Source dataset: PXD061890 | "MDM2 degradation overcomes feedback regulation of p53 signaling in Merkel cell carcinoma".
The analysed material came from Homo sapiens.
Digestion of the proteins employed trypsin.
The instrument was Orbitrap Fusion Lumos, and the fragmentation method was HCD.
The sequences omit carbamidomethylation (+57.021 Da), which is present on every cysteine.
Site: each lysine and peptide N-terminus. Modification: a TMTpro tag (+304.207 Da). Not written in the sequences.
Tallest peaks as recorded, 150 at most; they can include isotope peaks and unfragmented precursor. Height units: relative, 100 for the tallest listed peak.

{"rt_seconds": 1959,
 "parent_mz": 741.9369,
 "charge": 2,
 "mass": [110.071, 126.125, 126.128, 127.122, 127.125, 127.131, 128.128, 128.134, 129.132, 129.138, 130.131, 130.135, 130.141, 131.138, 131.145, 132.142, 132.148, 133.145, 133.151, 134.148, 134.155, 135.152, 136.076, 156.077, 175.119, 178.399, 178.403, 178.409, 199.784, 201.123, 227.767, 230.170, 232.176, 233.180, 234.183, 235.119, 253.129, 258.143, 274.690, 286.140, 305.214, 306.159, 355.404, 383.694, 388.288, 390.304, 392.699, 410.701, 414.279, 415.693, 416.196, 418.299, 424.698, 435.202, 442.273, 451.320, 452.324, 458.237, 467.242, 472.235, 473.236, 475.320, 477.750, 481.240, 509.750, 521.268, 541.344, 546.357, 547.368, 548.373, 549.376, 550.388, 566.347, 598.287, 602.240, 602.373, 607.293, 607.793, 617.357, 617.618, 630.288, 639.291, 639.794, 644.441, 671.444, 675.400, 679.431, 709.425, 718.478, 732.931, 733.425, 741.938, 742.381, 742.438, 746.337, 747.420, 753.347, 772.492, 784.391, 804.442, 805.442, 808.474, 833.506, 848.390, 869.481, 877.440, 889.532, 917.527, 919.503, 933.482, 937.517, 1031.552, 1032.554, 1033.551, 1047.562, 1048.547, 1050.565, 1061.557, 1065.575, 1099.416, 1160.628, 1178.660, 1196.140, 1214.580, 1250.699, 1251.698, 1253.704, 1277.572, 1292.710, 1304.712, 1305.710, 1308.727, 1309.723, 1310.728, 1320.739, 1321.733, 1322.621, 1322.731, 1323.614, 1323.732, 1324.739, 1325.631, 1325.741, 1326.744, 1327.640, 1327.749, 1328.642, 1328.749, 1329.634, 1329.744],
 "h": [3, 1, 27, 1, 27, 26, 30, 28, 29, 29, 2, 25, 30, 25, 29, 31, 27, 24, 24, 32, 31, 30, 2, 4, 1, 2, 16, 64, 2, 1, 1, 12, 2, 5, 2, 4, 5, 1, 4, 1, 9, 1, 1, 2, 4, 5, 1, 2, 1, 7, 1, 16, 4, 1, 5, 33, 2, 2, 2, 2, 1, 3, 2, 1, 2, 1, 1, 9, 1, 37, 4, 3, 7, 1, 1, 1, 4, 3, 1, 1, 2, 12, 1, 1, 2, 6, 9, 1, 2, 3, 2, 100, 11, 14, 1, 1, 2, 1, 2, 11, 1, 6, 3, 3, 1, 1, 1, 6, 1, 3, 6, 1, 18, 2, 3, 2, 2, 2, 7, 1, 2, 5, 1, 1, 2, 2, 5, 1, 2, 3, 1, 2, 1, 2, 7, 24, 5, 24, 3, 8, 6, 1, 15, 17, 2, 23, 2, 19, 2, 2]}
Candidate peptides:
1. LQEELDK (probable, 85%)
2. IQEELDK (outside chance, 5%)
3. LQEEIDK (outside chance, 5%)
These differ only by I and L, which have the same mass.
Modifications: only the fixed ones | Molecular formula: C53[13C]14H113N11[15N]4O21 | Calculated mass: 1481.8587 Da | Share of listed intensity explained: 61% | Cleavages seen: 6 of 6 | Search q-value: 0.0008 | Neutral mass: 1481.859 Da | Stretches of unproven order: none
Ion assignments (best match): 126.13 tag reporter; 126.13 tag reporter; 127.12 tag reporter; 127.13 tag reporter; 127.13 tag reporter; 128.13 tag reporter; 128.13 tag reporter; 129.13 tag reporter; 129.14 tag reporter; 130.13 tag reporter; 130.14 tag reporter; 130.14 tag reporter; 131.14 tag reporter; 131.15 tag reporter; 132.14 tag reporter; 132.15 tag reporter; 133.15 tag reporter; 133.15 tag reporter; 134.15 tag reporter; 134.16 tag reporter; 135.15 tag reporter; 305.21 tag ion; 390.30 a1; 418.30 b1; 451.32 y1; 452.32 y1 isotope; 546.36 b2; 566.35 y2; 675.40 b3; 679.43 y3; 732.93 parent-H2O^2+; 741.94 parent^2+; 742.44 parent^2+ isotope; 804.44 b4; 805.44 b4 isotope; 808.47 y4; 889.53 a5; 917.53 b5; 919.50 y5-H2O; 937.52 y5; 1032.55 b6; 1033.55 b6 isotope; 1047.56 y6-H2O; 1048.55 y6-NH3; 1065.58 y6